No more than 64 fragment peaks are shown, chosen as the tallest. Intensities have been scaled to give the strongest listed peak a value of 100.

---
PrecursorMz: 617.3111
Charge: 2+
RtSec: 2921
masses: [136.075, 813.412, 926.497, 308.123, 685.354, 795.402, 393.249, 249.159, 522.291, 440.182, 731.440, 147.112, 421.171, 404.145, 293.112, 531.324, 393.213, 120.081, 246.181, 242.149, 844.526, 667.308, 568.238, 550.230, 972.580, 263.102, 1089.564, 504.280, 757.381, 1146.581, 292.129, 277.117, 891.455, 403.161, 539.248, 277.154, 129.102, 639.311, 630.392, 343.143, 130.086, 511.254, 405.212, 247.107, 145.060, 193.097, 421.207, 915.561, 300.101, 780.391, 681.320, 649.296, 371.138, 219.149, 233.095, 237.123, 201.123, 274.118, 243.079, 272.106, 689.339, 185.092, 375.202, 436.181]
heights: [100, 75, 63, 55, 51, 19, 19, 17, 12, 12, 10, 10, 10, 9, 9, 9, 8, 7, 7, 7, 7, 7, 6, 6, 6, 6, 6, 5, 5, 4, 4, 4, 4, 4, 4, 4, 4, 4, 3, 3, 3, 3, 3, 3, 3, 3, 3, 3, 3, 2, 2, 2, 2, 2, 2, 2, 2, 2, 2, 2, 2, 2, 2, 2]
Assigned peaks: 147.112 = y1, 246.181 = y2, 393.249 = y3, 522.291 = y4, 685.354 = y5, 813.412 = y6, 926.497 = y7, 1089.564 = y8, 1146.581 = y9, 145.060 = b2, 308.123 = b3, 421.207 = b4, 129.102 = y1-H2O, 130.086 = y1-NH3, 504.280 = y4-H2O, 795.402 = y6-H2O, 393.213 = a4, 242.149 = internal IQ, 249.159 = internal YI-CO, 277.117 = internal EF, 277.154 = internal YI, 292.129 = internal QY, 293.112 = internal YE, 403.161 = internal QYE-H2O, 405.212 = internal YIQ, 421.171 = internal QYE, 440.182 = internal YEF, 539.248 = internal YEFV, 568.238 = internal QYEF, 120.081 = imm F, 136.075 = imm Y
Assignment: SGYIQYEFVK (almost certain)
Molecular formula: C59H84N12O17
Calculated mass: 1232.6077 Da
Intensity explained: 81%
Bonds covered: 9 of 9
Organism: Staphylococcus aureus
Neutral mass: 1232.608 Da
Stretches of unproven order: none

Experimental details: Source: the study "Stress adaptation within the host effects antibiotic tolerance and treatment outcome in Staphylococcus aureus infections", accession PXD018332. Species: Staphylococcus aureus. Insoluble protein fraction digested with trypsin by microwave-assisted digestion (60°C, 30 min), dried, dissolved in 0.1% formic acid; nanoAcquity UPLC coupled to Q Exactive, HCD fragmentation. Conditions of this sample: extract: insoluble protein fraction, trypsin digest. Protease for the digest: trypsin. Acquisition instrument: Q Exactive.